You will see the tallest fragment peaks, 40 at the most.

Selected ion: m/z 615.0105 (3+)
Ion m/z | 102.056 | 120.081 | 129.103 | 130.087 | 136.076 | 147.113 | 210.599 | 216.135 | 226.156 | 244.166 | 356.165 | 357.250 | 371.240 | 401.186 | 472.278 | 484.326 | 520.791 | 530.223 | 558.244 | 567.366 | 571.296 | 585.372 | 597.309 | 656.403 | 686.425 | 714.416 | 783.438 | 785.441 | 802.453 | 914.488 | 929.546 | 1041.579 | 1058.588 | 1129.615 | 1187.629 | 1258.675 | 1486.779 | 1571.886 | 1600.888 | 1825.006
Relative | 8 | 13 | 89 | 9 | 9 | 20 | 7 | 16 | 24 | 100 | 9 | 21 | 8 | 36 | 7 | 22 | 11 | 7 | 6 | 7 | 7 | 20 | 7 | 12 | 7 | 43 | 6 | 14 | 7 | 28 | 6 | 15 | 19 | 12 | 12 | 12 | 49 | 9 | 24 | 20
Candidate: RTLLTESKEEAIDLPK, secure
Modified residues: none; Elemental formula: C80H139N21O28; Share of listed intensity explained: 77%; Bonds covered: 12 of 15; Organism: Bacillus subtilis; Precursor neutral mass: 1842.010 Da
Explained peaks: 147.113 = y1 | 244.166 = y2 | 357.250 = y3 | 472.278 = y4 | 656.403 = y6 | 785.441 = y7 | 914.488 = y8 | 1129.615 = y10 | 371.240 = b3 | 484.326 = b4 | 585.372 = b5 | 714.416 = b6 | 929.546 = b8 | 1058.588 = b9 | 1187.629 = b10 | 1258.675 = b11 | 1486.779 = b13 | 129.103 = y1-H2O | 130.087 = y1-NH3 | 226.156 = y2-H2O | 567.366 = b5-H2O | 783.438 = b7-H2O | 520.791 = b9-H2O^2 | 686.425 = a6 | 216.135 = internal SK | 102.056 = imm E

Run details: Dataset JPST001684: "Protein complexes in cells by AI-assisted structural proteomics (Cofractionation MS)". The sample originates from Bacillus subtilis subsp. subtilis str. 168. Sample conditions: strain: 168. Proteins were digested with trypsin. What were the spectra measured on? Q Exactive.